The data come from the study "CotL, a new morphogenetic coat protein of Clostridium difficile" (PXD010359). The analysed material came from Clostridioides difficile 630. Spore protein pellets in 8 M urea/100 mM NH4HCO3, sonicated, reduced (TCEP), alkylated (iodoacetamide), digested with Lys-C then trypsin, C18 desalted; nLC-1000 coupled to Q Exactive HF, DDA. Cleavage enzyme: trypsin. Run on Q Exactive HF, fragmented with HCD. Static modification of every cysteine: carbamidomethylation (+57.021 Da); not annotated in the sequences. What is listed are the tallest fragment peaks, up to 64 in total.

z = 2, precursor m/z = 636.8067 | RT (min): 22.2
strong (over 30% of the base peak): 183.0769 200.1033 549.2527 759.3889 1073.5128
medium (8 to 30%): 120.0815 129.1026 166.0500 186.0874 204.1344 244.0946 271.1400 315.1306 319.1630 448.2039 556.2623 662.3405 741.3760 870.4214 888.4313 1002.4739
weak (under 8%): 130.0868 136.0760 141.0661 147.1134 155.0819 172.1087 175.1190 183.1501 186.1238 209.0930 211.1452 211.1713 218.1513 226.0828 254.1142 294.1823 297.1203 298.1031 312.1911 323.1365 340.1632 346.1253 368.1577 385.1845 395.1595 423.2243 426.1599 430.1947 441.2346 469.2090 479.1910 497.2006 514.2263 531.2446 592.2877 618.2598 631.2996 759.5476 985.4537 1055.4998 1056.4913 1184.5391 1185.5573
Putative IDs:
1) AQANEPLTEDGK, 0.99
Modifications: none; Chemical formula: C52H85N15O22; Mass error: -0.4 ppm; Matched intensity: 88%; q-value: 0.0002; Organism: Clostridioides difficile; Residues the ladder does not order: A1-Q2
Marked peaks:
- y1, 147.11
- y2, 204.13
- y3, 319.16
- y4, 448.20
- y5, 549.25
- y6, 662.34
- y7, 759.39
- y8, 888.43
- y9, 1002.47
- y10, 1073.51
- b2, 200.10
- b3, 271.14
- b4, 385.18
- b5, 514.23
- y1-H2O, 129.10
- y1-NH3, 130.09
- y2-H2O, 186.12
- y4-H2O, 430.19
- y5-H2O, 531.24
- y7-H2O, 741.38
- y8-H2O, 870.42
- y9-NH3, 985.45
- y10-H2O, 1055.50
- y10-NH3, 1056.49
- y11-NH3, 1184.54
- y11-H2O^2, 592.29
- b2-NH3, 183.08
- b3-NH3, 254.11
- b4-NH3, 368.16
- b5-NH3, 497.20
- a2, 172.11
- internal PL-CO, 183.15
- internal AN, 186.09
- internal PL, 211.15
- internal NE-H2O, 226.08
- internal NE, 244.09
- internal PLT-H2O, 294.18
- internal ANE-H2O, 297.12
- internal PLT, 312.19
- internal ANE, 315.13
- internal TED, 346.13
- internal EPLT, 441.23
- internal PLTED, 556.26